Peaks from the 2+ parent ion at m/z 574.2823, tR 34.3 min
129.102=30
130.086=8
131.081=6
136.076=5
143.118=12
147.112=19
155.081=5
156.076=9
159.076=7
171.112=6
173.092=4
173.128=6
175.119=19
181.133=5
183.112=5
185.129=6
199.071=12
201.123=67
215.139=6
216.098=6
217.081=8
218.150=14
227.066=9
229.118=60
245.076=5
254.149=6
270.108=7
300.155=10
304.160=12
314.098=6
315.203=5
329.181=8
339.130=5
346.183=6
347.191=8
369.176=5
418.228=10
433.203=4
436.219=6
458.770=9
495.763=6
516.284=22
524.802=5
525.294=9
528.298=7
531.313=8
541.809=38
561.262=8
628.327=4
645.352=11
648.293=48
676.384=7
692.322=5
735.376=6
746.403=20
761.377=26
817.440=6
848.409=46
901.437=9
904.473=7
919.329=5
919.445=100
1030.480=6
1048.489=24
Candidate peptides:
- VEASLSQEER | 99%
Chemical formula: C46H78N14O20
Calculated monoisotopic mass: 1146.5517 Da
Precursor error: -1.4 ppm
Intensity explained: 54%
Backbone bonds with an ion: 9 of 9
Measured neutral mass: 1146.550 Da
Order not fixed by the main ion series: none
Matched peaks:
| m/z | ion |
|---|---|
| 131.08 | int. AS-CO |
| 159.08 | int. AS |
| 175.12 | y1 |
| 201.12 | a2 |
| 216.10 | int. SQ |
| 229.12 | b2 |
| 300.16 | b3 |
| 304.16 | y2 |
| 329.18 | int. LSQ |
| 369.18 | b4-H2O |
| 433.20 | y3 |
| 561.26 | y4 |
| 648.29 | y5 |
| 761.38 | y6 |
| 848.41 | y7 |
| 901.44 | y8-H2O |
| 919.45 | y8 |
| 1030.48 | y9-H2O |
| 1048.49 | y9 |
Looks chimeric with: EDSATNLAEAK [z=2] - y1 147.11, y2 218.15, b2 245.08, y3 347.19, y4 418.23, y5 531.31, y6 645.35, y7 746.40, y8 817.44, y9 904.47

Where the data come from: The material is from Marchantia polymorpha. The peptides come from proteins digested with trypsin. MS2 spectra: HCD, acquired on Orbitrap Exploris 480.